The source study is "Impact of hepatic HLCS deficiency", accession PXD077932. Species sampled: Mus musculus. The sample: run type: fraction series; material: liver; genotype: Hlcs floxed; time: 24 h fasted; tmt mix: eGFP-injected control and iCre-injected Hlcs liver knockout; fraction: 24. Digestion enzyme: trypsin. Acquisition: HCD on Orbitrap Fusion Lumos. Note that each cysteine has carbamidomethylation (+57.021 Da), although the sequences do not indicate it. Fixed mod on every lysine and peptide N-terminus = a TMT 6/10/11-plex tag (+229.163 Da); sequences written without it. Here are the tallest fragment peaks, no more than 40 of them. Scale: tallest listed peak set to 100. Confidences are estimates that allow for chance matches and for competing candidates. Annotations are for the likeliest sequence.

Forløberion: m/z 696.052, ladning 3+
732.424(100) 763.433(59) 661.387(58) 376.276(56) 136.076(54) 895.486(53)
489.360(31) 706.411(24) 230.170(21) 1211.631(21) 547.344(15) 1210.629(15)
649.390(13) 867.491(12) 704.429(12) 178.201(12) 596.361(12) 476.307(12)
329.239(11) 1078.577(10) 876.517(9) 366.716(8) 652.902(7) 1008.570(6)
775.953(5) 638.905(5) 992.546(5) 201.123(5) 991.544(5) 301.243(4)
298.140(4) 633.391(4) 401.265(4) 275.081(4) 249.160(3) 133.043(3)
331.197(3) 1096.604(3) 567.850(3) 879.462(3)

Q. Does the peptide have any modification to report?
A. Negative.

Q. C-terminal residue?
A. Lysine, K.

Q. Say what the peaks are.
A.
- imm(C(cam)), 133.04
- imm(Y), 136.08
- LS internal, 201.12
- whole tag, 230.17
- GGC internal, 275.08
- a1, 301.24
- b1, 329.24
- y1, 376.28
- b2, 476.31
- y2, 489.36
- b3, 547.34
- a4, 633.39
- y3, 649.39
- b4, 661.39
- a5, 704.43
- y4, 706.41
- b5, 732.42
- y5, 763.43
- a6, 867.49
- y6, 876.52
- y14^2, 879.46
- b6, 895.49
- y7, 991.54
- y7 M+1, 992.55
- b7, 1008.57
- y8, 1078.58
- b9, 1210.63
- b9 M+1, 1211.63

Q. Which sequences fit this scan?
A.
#1 VFANAYLSDLGGCIK: 99%

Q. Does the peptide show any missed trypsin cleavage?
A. No site was missed.

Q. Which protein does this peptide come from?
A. Aldehyde dehydrogenase 1A1 (Aldh1a1, P24549), residues 114 to 128.

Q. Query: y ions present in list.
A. y1, y2, y3, y4, y5, y6, y7, y8 and y14.